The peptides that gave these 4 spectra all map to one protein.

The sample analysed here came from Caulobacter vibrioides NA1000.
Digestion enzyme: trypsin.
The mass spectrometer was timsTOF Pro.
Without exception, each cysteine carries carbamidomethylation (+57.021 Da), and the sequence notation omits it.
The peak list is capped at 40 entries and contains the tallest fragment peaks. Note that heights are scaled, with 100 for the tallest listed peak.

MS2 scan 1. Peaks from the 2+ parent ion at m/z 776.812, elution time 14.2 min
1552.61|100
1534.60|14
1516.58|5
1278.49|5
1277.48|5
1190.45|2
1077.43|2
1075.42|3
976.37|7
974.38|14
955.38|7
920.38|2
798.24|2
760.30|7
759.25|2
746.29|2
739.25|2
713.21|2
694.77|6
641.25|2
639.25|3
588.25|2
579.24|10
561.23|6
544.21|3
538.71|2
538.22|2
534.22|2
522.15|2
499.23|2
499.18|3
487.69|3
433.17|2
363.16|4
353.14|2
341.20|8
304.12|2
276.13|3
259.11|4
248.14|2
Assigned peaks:
mz,ion
248.14,a2
259.11,b2-NH3
276.13,b2
341.20,y3
363.16,b3
487.69,y8^2
538.22,y9^2
561.23,b5-H2O
579.24,b5
588.25,y5
639.25,y11^2
694.77,y12-NH3^2
974.38,y8
1075.42,y9
1190.45,y10
1277.48,y11
1278.49,y11 iso1
1552.61,precursor
Putative IDs:
1. FQSDTPCESCHGK (prob. 0.99)

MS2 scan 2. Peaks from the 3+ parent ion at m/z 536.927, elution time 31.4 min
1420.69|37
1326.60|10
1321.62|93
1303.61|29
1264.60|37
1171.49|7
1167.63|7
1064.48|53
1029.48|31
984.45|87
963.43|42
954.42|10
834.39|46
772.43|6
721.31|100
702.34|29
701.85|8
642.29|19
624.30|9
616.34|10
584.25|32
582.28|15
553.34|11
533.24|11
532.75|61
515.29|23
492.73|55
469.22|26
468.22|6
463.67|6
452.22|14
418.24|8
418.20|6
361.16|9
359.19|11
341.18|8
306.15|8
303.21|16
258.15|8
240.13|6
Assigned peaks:
mz,ion
258.15,int TVG
359.19,int TVGT
361.16,y5^2
469.22,y3
532.75,y8^2
582.28,y9^2
584.25,y4
624.30,y10-NH3^2
701.85,y12-H2O^2
702.34,y12-NH3^2
721.31,y5
834.39,y6
963.43,y7
1064.48,y8
1264.60,y10
1303.61,b12
1321.62,y11
1420.69,y12
Putative IDs:
1. STVGTVTEIHDYMR (prob. 0.99)

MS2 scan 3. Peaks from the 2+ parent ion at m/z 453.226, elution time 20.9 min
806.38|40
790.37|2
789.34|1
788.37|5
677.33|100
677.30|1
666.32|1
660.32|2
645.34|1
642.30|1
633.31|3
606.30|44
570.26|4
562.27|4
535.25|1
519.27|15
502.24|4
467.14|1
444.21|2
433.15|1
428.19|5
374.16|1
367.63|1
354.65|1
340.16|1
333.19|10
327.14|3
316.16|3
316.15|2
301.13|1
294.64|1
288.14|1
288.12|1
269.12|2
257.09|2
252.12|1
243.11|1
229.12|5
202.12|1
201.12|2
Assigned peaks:
mz,ion
201.12,a2
229.12,b2
288.12,int EAS
288.14,int WT
294.64,y5-H2O^2
316.16,y3-NH3
333.19,y3
502.24,y4-NH3
519.27,y4
606.30,y5
677.33,y6
788.37,y7-H2O
789.34,y7-NH3
806.38,y7
Putative IDs:
1. VEASWTGR (prob. 0.99)

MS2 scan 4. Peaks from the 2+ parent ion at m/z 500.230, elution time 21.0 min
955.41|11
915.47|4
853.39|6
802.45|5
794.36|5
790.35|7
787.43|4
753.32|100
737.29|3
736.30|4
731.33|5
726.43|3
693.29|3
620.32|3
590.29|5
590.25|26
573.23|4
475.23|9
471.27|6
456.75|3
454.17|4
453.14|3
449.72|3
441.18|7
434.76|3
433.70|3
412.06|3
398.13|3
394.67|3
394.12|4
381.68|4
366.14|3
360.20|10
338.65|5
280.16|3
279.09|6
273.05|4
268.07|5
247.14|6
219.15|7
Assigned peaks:
mz,ion
219.15,a2
247.14,b2
360.20,y3
394.12,int YDD
475.23,y4
573.23,y5-NH3
590.25,y5
736.30,b6-H2O
737.29,b6-NH3
753.32,y6
Putative IDs:
1. FVYDDNAR (prob. 0.99)

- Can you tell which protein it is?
  UvrABC system protein A (uvrA, A0A0H3CB72).

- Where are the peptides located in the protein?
  STVGTVTEIHDYMR (100-113), FVYDDNAR (367-374), FQSDTPCESCHGK (408-420), VEASWTGR (936-943).

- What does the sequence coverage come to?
  Sequence coverage: 43/968 residues, 4%.